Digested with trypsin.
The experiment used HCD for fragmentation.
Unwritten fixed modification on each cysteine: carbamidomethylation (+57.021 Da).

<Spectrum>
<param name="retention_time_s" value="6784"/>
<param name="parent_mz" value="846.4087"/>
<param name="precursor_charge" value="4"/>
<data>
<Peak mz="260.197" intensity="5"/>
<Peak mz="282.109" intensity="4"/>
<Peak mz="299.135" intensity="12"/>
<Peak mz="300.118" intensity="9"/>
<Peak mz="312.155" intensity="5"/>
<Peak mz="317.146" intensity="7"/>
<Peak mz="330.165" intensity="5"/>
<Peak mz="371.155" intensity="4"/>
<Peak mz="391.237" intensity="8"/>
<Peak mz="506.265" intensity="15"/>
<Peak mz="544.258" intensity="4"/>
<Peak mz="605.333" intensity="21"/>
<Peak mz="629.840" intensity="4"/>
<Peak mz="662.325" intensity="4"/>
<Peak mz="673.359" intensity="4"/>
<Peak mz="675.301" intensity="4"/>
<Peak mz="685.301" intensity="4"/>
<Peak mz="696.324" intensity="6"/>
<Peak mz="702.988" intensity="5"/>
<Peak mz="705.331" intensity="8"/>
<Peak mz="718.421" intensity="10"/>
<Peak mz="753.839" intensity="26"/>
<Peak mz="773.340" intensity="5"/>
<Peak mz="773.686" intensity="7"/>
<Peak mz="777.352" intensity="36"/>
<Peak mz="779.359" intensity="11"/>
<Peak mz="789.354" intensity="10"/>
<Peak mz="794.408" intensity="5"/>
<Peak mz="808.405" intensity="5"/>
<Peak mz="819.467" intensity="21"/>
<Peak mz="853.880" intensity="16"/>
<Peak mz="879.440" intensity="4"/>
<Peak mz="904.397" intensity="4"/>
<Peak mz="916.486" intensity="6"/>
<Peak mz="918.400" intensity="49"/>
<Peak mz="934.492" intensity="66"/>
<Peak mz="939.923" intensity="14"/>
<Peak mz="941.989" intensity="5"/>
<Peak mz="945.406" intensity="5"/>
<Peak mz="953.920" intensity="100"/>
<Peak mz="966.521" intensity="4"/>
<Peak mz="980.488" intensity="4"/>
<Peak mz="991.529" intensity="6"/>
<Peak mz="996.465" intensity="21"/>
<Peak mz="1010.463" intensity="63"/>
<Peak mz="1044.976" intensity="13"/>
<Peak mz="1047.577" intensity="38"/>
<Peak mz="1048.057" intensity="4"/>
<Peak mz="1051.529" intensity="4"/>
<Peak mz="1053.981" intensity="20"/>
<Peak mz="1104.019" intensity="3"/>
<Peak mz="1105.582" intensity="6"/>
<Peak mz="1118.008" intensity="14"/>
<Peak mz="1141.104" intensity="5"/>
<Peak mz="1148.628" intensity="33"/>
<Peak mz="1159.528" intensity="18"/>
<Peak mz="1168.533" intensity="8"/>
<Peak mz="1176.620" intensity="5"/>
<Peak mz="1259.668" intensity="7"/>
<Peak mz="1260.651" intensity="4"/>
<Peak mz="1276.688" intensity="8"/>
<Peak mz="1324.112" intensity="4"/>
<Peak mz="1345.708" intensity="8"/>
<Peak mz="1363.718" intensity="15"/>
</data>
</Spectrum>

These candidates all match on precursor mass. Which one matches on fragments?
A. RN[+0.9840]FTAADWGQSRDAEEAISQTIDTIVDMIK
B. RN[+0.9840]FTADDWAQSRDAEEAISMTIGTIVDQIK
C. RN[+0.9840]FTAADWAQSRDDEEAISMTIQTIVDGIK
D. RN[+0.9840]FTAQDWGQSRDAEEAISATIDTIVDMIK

A
Matched b and y fragment ions: 25 for A, 1 for B, 3 for C and 12 for D.

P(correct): 99%
Identified fragments: 260.20 (y2) | 299.14 (internal SQT-18) | 312.16 (internal TID-18) | 317.15 (internal SQT) | 330.17 (internal TID) | 391.24 (y3) | 506.27 (y4) | 605.33 (y5) | 629.84 (y11-18(2+)) | 662.33 (b6) | 673.36 (y12-18(2+)) | 696.32 (b12(2+)) | 702.99 (b19(3+)) | 718.42 (y6) | 753.84 (b13(2+)) | 777.35 (b7) | 779.36 (b21(3+)) | 789.35 (b14(2+)) | 819.47 (y7) | 853.88 (b15(2+)) | 916.49 (y8-18) | 918.40 (b16(2+)) | 934.49 (y8) | 953.92 (b17(2+)) | 1010.46 (b18(2+)) | 1044.98 (b19-18(2+)) | 1047.58 (y9) | 1053.98 (b19(2+)) | 1118.01 (b20(2+)) | 1148.63 (y10) | 1159.53 (b21-18(2+)) | 1168.53 (b21(2+)) | 1259.67 (y11-17) | 1276.69 (y11) | 1324.11 (b24-18(2+)) | 1345.71 (y12-18) | 1363.72 (y12)